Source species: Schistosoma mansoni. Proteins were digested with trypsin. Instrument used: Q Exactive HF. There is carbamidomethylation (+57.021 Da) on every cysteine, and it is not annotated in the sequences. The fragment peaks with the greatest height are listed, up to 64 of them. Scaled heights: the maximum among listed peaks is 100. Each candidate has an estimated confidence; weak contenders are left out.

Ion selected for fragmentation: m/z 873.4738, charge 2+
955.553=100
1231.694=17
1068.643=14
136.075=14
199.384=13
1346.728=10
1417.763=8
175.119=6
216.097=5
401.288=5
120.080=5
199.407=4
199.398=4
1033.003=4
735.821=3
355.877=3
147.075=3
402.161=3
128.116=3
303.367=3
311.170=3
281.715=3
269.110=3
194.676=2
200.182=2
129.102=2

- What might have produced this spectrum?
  {"ISQADYLPTLQDILR": "99%"}

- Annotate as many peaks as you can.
    136.075 Imm-Y
  175.119 y1
  216.097 SQ internal
  311.170 b3-18
  401.288 y3
  402.161 SQAD internal
  955.553 y8
  1068.643 y9
  1231.694 y10
  1346.728 y11
  1417.763 y12